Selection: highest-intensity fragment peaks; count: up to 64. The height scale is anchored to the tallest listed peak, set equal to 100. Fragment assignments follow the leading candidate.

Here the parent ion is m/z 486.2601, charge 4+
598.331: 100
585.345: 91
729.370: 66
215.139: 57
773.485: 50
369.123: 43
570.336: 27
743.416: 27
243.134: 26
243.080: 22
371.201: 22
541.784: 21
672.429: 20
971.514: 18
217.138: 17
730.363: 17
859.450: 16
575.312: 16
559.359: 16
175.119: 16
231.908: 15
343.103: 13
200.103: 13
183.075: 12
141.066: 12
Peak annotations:
175.12,y1 +R
585.35,y5
743.42,y7 +GT
371.20,b3 +RVD
598.33,b5 +NL
729.37,b6 +M
541.78,y10-H2O²⁺
570.34,a5
971.51,p²⁺
215.14,internal-IE-CO
243.13,internal-IE
Ranked matches:
1. RVDNLMIELDGTPNKAR, 0.90
Mods: none; Formula: C81H140N26O27S; Monoisotopic mass: 1941.0102 Da; Precursor error: +0.6 ppm; Organism: Caulobacter vibrioides; Observed mass: 1941.011 Da; Residues the ladder does not order: R1-D3, N4-L5, I7-D10, G11-T12, P13-A16

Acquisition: The sample was obtained from Caulobacter vibrioides. Conditions of this sample: strain: NA1000 derivative; material: cells; extract: anti-FLAG co-immunoprecipitation after formaldehyde crosslinking. The protein sample was treated with trypsin for digestion. Fragment spectra were generated by HCD and measured on Q Exactive Plus.